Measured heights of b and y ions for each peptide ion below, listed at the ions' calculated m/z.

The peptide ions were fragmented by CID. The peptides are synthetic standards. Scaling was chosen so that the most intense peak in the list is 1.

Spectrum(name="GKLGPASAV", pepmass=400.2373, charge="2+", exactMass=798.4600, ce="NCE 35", ions=[
    (118.086, 0.13, "y1"),
    (178.618, 0.01, "b4(2+)"),
    (186.124, 0.54, "b2"),
    (189.123, 0.16, "y2"),
    (227.145, 0.03, "b5(2+)"),
    (262.663, 0.01, "b6(2+)"),
    (276.155, 0.16, "y3"),
    (299.208, 0.17, "b3"),
    (306.179, 0.04, "b7(2+)"),
    (341.698, 0.23, "b8(2+)"),
    (347.193, 0.03, "y4"),
    (356.229, 0.61, "b4"),
    (371.727, 0.09, "y8(2+)"),
    (444.245, 0.49, "y5"),
    (453.282, 0.04, "b5"),
    (501.267, 0.32, "y6"),
    (524.319, 0.31, "b6"),
    (611.351, 0.27, "b7"),
    (614.351, 1.00, "y7"),
    (682.388, 0.91, "b8")
])

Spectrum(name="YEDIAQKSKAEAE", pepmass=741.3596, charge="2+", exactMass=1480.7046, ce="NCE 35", ions=[
    (219.098, 0.04, "y2"),
    (293.113, 0.33, "b2"),
    (348.140, 0.02, "y3"),
    (408.140, 0.99, "b3"),
    (419.177, 0.06, "y4"),
    (445.733, 0.01, "y8(2+)"),
    (481.251, 0.09, "y9(2+)"),
    (521.224, 0.19, "b4"),
    (532.275, 0.03, "b9(2+)"),
    (537.793, 0.35, "y10(2+)"),
    (547.272, 0.22, "y5"),
    (567.793, 0.17, "b10(2+)"),
    (592.261, 0.18, "b5"),
    (595.307, 0.52, "y11(2+)"),
    (632.314, 0.44, "b11(2+)"),
    (634.304, 0.48, "y6"),
    (659.828, 0.17, "y12(2+)"),
    (667.833, 0.87, "b12(2+)"),
    (720.320, 0.15, "b6"),
    (762.399, 0.52, "y7"),
    (848.415, 0.12, "b7"),
    (890.458, 0.24, "y8"),
    (935.447, 0.20, "b8"),
    (961.495, 1.00, "y9"),
    (1063.542, 0.33, "b9"),
    (1074.579, 0.18, "y10"),
    (1134.579, 0.15, "b10"),
    (1189.606, 0.19, "y11"),
    (1263.622, 0.10, "b11"),
    (1334.659, 0.02, "b12")
])

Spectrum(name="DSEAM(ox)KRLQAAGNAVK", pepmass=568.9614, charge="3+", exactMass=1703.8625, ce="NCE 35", ions=[
    (315.682, 0.05, "y7(2+)"),
    (332.109, 0.02, "b3"),
    (403.146, 0.02, "b4"),
    (417.692, 0.07, "b7(2+)"),
    (474.234, 0.05, "b8(2+)"),
    (488.283, 0.14, "y5"),
    (514.304, 0.09, "y10(2+)"),
    (538.264, 0.25, "b9(2+)"),
    (550.181, 0.02, "b5"),
    (559.320, 0.05, "y6"),
    (578.352, 0.05, "y11(2+)"),
    (630.357, 0.11, "y7"),
    (651.869, 0.11, "y12(2+)"),
    (678.276, 0.05, "b6"),
    (687.388, 0.30, "y13(2+)"),
    (694.833, 1.00, "b13(2+)"),
    (730.352, 0.25, "b14(2+)"),
    (751.909, 0.23, "y14(2+)"),
    (758.416, 0.05, "y8"),
    (779.886, 0.25, "b15(2+)")
])

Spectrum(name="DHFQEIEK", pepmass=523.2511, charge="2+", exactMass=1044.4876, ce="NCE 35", ions=[
    (253.093, 0.68, "b2"),
    (276.155, 0.09, "y2"),
    (323.674, 0.02, "y5(2+)"),
    (389.239, 0.12, "y3"),
    (400.162, 0.23, "b3"),
    (465.738, 0.54, "y7(2+)"),
    (518.282, 0.02, "y4"),
    (646.341, 0.26, "y5"),
    (657.263, 0.14, "b5"),
    (770.347, 0.11, "b6"),
    (793.409, 1.00, "y6"),
    (899.389, 0.16, "b7")
])

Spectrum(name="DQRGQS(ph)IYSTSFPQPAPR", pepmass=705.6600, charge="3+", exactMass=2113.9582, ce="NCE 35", ions=[
    (244.093, 0.03, "b2"),
    (272.172, 0.07, "y2"),
    (284.664, 0.02, "y5(2+)"),
    (333.190, 0.24, "y6(2+)"),
    (343.209, 0.01, "y3"),
    (376.640, 0.02, "b6(2+)"),
    (400.194, 0.01, "b3"),
    (406.724, 0.07, "y7(2+)"),
    (433.182, 0.02, "b7(2+)"),
    (440.262, 0.38, "y4"),
    (450.240, 0.01, "y8(2+)"),
    (457.215, 0.01, "b4"),
    (500.764, 0.03, "y9(2+)"),
    (514.714, 0.05, "b8(2+)"),
    (544.280, 0.04, "y10(2+)"),
    (558.229, 0.05, "b9(2+)"),
    (568.320, 0.05, "y5"),
    (585.274, 0.05, "b5"),
    (608.753, 0.09, "b10(2+)"),
    (625.812, 0.09, "y11(2+)"),
    (652.269, 0.16, "b11(2+)"),
    (665.373, 1.00, "y6"),
    (682.354, 0.05, "y12(2+)"),
    (725.804, 0.16, "b12(2+)"),
    (765.853, 0.04, "y13(2+)"),
    (774.330, 0.04, "b13(2+)"),
    (812.441, 0.20, "y7"),
    (829.882, 0.07, "y14(2+)"),
    (838.359, 0.15, "b14(2+)"),
    (858.393, 0.02, "y15(2+)"),
    (886.886, 0.01, "b15(2+)"),
    (899.473, 0.12, "y8"),
    (922.404, 0.08, "b16(2+)"),
    (936.444, 0.02, "y16(2+)"),
    (970.931, 0.03, "b17(2+)"),
    (1000.521, 0.02, "y9"),
    (1028.420, 0.04, "b8"),
    (1087.553, 0.02, "y10"),
    (1115.452, 0.01, "b9"),
    (1303.531, 0.02, "b11"),
    (1450.600, 0.08, "b12")
])

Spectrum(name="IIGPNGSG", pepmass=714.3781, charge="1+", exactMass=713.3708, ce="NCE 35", ions=[
    (284.197, 0.04, "b3"),
    (431.188, 0.18, "y5"),
    (488.210, 1.00, "y6"),
    (495.293, 0.04, "b5"),
    (552.314, 0.04, "b6"),
    (601.294, 0.05, "y7"),
    (639.346, 0.08, "b7")
])

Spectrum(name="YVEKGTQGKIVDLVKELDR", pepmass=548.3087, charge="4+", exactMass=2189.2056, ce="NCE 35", ions=[
    (175.119, 0.06, "y1"),
    (263.139, 0.10, "b2"),
    (290.146, 0.02, "y2"),
    (330.687, 0.16, "y5(2+)"),
    (380.222, 0.05, "y6(2+)"),
    (392.182, 0.04, "b3"),
    (403.230, 0.11, "y3"),
    (436.764, 0.56, "y7(2+)"),
    (462.277, 0.06, "y12(3+)"),
    (494.277, 0.04, "y8(2+)"),
    (496.264, 0.02, "b9(2+)"),
    (504.963, 0.02, "y13(3+)"),
    (510.956, 0.02, "b14(3+)"),
    (520.277, 0.02, "b4"),
    (532.273, 0.38, "y4"),
    (538.646, 0.04, "y14(3+)"),
    (557.653, 0.12, "y15(3+)"),
    (577.298, 0.01, "b5"),
    (596.668, 0.06, "b16(3+)"),
    (600.353, 0.30, "y10(2+)"),
    (602.340, 0.05, "b11(2+)"),
    (634.363, 0.05, "b17(3+)"),
    (643.365, 0.56, "y17(3+)"),
    (660.367, 1.00, "y5"),
    (664.401, 0.05, "y11(2+)"),
    (672.705, 0.35, "b18(3+)"),
    (676.388, 0.40, "y18(3+)"),
    (678.346, 0.04, "b6"),
    (692.912, 0.15, "y12(2+)"),
    (716.396, 0.19, "b13(2+)"),
    (756.941, 0.04, "y13(2+)"),
    (759.436, 0.05, "y6"),
    (765.930, 0.16, "b14(2+)"),
    (806.404, 0.05, "b7"),
    (807.465, 0.04, "y14(2+)"),
    (829.977, 0.02, "b15(2+)"),
    (835.975, 0.09, "y15(2+)"),
    (863.426, 0.02, "b8"),
    (872.520, 0.01, "y7"),
    (987.547, 0.01, "y8"),
    (991.521, 0.02, "b9")
])

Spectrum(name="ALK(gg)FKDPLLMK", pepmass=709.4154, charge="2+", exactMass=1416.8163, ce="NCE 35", ions=[
    (278.153, 0.06, "y2"),
    (351.719, 0.01, "b5(2+)"),
    (391.237, 0.08, "y3"),
    (409.232, 0.02, "b6(2+)"),
    (427.266, 0.21, "b3"),
    (504.321, 0.03, "y4"),
    (514.300, 0.03, "b8(2+)"),
    (570.842, 0.02, "b9(2+)"),
    (574.335, 0.10, "b4"),
    (601.374, 1.00, "y5"),
    (617.355, 0.04, "y9(2+)"),
    (636.363, 0.02, "b10(2+)"),
    (673.897, 0.09, "y10(2+)"),
    (702.430, 0.19, "b5"),
    (716.401, 0.02, "y6"),
    (817.457, 0.56, "b6"),
    (844.496, 0.05, "y7"),
    (991.565, 0.11, "y8"),
    (1027.594, 0.03, "b8"),
    (1140.678, 0.03, "b9"),
    (1271.718, 0.01, "b10")
])

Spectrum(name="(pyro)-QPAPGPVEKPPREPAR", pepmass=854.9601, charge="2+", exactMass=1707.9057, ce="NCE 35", ions=[
    (280.129, 0.01, "b3"),
    (343.209, 0.68, "y3"),
    (377.182, 0.05, "b4"),
    (434.203, 0.39, "b5"),
    (444.235, 0.04, "b9(2+)"),
    (472.251, 0.15, "y4"),
    (475.780, 1.00, "y8(2+)"),
    (492.761, 0.01, "b10(2+)"),
    (531.256, 0.09, "b6"),
    (540.301, 0.05, "y9(2+)"),
    (541.287, 0.03, "b11(2+)"),
    (589.836, 0.11, "y10(2+)"),
    (619.338, 0.03, "b12(2+)"),
    (628.353, 0.08, "y5"),
    (630.325, 0.20, "b7"),
    (638.362, 0.16, "y11(2+)"),
    (666.873, 0.39, "y12(2+)"),
    (683.859, 0.05, "b13(2+)"),
    (715.399, 0.62, "y13(2+)"),
    (725.405, 0.09, "y6"),
    (732.386, 0.02, "b14(2+)"),
    (750.918, 0.47, "y14(2+)"),
    (759.367, 0.05, "b8"),
    (767.904, 0.08, "b15(2+)"),
    (799.444, 0.11, "y15(2+)"),
    (822.458, 0.62, "y7"),
    (887.462, 0.01, "b9"),
    (950.553, 0.39, "y8"),
    (984.515, 0.06, "b10"),
    (1079.596, 0.04, "y9"),
    (1081.568, 0.02, "b11"),
    (1178.664, 0.04, "y10"),
    (1237.669, 0.16, "b12"),
    (1275.717, 0.02, "y11"),
    (1332.738, 0.02, "y12"),
    (1366.711, 0.79, "b13"),
    (1534.801, 0.20, "b15")
])

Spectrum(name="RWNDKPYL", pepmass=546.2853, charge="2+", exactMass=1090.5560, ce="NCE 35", ions=[
    (260.660, 0.30, "y4(2+)"),
    (295.165, 0.12, "y2"),
    (343.188, 0.06, "b2"),
    (392.218, 0.45, "y3"),
    (399.206, 0.19, "b6(2+)"),
    (457.231, 0.10, "b3"),
    (468.235, 0.05, "y7(2+)"),
    (480.738, 0.50, "b7(2+)"),
    (520.313, 0.50, "y4"),
    (572.258, 1.00, "b4"),
    (635.340, 0.02, "y5"),
    (700.353, 0.97, "b5"),
    (797.405, 0.04, "b6"),
    (935.462, 0.03, "y7")
])